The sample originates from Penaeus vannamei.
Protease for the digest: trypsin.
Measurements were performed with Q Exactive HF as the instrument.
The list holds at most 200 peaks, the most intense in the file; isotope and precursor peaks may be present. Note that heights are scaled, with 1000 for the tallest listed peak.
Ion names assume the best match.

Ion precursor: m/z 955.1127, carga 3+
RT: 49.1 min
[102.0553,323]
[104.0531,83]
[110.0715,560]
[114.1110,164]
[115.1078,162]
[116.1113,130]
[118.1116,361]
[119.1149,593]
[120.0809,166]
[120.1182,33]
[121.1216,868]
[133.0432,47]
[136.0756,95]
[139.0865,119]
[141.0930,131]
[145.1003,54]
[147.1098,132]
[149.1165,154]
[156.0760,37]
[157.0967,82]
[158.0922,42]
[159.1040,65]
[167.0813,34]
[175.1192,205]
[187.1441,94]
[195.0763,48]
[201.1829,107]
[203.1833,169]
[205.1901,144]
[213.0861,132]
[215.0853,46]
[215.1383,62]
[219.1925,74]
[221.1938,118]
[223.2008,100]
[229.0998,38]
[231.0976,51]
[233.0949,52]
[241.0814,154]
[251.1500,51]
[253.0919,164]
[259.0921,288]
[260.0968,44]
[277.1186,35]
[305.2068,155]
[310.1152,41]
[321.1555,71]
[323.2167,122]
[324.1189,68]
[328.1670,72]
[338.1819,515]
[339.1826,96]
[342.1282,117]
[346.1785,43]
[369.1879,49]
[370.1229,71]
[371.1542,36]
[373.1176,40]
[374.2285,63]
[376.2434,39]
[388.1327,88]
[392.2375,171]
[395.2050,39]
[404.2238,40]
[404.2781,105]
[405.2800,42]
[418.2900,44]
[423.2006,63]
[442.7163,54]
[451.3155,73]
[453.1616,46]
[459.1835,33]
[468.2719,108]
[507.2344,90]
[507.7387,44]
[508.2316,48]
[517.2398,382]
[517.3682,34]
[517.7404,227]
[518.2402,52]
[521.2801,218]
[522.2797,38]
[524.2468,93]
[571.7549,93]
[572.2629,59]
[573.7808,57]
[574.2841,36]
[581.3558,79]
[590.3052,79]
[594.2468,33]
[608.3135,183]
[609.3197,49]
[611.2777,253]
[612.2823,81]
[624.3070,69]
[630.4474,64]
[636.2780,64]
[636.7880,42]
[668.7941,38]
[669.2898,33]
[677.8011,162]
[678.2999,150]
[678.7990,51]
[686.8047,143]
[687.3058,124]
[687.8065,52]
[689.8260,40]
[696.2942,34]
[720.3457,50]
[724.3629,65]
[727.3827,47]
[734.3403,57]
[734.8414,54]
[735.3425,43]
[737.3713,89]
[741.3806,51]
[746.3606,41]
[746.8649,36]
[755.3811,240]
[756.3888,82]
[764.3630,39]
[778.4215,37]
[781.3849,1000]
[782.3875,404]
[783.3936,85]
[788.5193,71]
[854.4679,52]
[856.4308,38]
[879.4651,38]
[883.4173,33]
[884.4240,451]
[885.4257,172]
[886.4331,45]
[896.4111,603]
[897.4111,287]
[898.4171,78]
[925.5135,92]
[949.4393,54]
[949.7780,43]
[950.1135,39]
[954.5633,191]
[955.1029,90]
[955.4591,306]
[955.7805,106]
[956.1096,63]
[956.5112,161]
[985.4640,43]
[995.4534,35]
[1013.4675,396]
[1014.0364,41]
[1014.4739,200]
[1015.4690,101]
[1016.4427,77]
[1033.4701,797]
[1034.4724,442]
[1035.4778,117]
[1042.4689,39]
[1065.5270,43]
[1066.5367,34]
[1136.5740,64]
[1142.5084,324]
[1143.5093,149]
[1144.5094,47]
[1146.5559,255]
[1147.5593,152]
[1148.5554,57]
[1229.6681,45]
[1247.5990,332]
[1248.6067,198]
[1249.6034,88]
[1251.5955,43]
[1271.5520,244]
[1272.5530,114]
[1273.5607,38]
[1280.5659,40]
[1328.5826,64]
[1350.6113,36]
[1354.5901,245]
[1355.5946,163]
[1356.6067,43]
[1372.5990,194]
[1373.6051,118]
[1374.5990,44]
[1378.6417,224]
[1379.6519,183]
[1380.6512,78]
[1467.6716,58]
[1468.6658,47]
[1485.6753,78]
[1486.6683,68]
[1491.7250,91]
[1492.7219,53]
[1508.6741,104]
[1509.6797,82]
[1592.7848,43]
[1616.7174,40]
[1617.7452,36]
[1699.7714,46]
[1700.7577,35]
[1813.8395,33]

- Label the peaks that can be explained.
  imm E = 102.0553 | imm M = 104.0531 | imm H = 110.0715 | reporter = 114.1110 | reporter = 115.1078 | reporter = 116.1113 | reporter = 118.1116 | reporter = 119.1149 | reporter = 120.1182 | reporter = 121.1216 | imm Y = 136.0756 | y1-NH3 = 158.0922 | y1 = 175.1192 | internal TL-CO = 187.1441 | internal ET-H2O = 213.0861 | internal MT-H2O = 215.0853 | internal TL = 215.1383 | internal ET = 231.0976 | internal MT = 233.0949 | internal EE-H2O = 241.0814 | internal IH = 251.1500 | internal HD = 253.0919 | internal EE = 259.0921 | internal EE isotope = 260.0968 | internal FE = 277.1186 | internal HDG = 310.1152 | y2-NH3 = 321.1555 | internal TLM-H2O = 328.1670 | y2 = 338.1819 | y2 isotope = 339.1826 | internal TLM = 346.1785 | internal EEE-H2O = 370.1229 | internal EEE = 388.1327 | b1 = 392.2375 | internal IHDG = 423.2006 | y9-H2O++ = 508.2316 | y9++ = 517.2398 | y9++ isotope = 517.7404 | y9++ 2nd isotope = 518.2402 | b2 = 521.2801 | b2 isotope = 522.2797 | y4 = 524.2468 | y10++ = 573.7808 | y10++ isotope = 574.2841 | b3-H2O = 590.3052 | y5-NH3 = 594.2468 | b3 = 608.3135 | b3 isotope = 609.3197 | y5 = 611.2777 | y5 isotope = 612.2823 | y11++ = 624.3070 | y12++ = 689.8260 | y6 = 724.3629 | b4-H2O = 737.3713 | y13++ = 746.3606 | y13++ isotope = 746.8649 | b4 = 755.3811 | b4 isotope = 756.3888 | y7-NH3 = 764.3630 | y7 = 781.3849 | y7 isotope = 782.3875 | y7 2nd isotope = 783.3936 | a5 = 856.4308 | b5 = 884.4240 | b5 isotope = 885.4257 | b5 2nd isotope = 886.4331 | y8 = 896.4111 | y8 isotope = 897.4111 | y8 2nd isotope = 898.4171 | prec-NH3+++ = 949.4393 | prec-NH3+++ isotope = 949.7780 | prec-NH3+++ 2nd isotope = 950.1135 | b6-H2O = 995.4534 | b6 = 1013.4675 | b6 isotope = 1014.4739 | b6 2nd isotope = 1015.4690 | y9-NH3 = 1016.4427 | y9 = 1033.4701 | y9 isotope = 1034.4724 | y9 2nd isotope = 1035.4778 | b7 = 1142.5084 | b7 isotope = 1143.5093 | b7 2nd isotope = 1144.5094 | y10 = 1146.5559 | y10 isotope = 1147.5593 | y10 2nd isotope = 1148.5554 | y11 = 1247.5990 | y11 isotope = 1248.6067 | y11 2nd isotope = 1249.6034 | b8 = 1271.5520 | b8 isotope = 1272.5530 | b8 2nd isotope = 1273.5607 | b9-H2O = 1354.5901 | b9-H2O isotope = 1355.5946 | b9-H2O 2nd isotope = 1356.6067 | b9 = 1372.5990 | b9 isotope = 1373.6051 | b9 2nd isotope = 1374.5990 | y12 = 1378.6417 | y12 isotope = 1379.6519 | y12 2nd isotope = 1380.6512 | b10-H2O = 1467.6716 | b10-H2O isotope = 1468.6658 | b10 = 1485.6753 | b10 isotope = 1486.6683 | y13 = 1491.7250 | y13 isotope = 1492.7219 | y14 = 1592.7848 | b11 = 1616.7174 | b12-H2O = 1699.7714

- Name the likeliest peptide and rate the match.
  [+304.2054]-SESFEEEETLMTIHDGISGEYR
Match confidence: 0.99

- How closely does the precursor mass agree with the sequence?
  The calculated m/z equals 955.1130; accordingly, the error equals -0.3 ppm.

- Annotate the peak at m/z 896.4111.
  m/z 896.4111 is y8: the last 8 residues (DGISGEYR), charge 1+.

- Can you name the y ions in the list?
  y1, y2, y4, y5, y6, y7, y8, y9, y10, y11, y12, y13 and y14.

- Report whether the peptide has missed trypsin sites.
  No.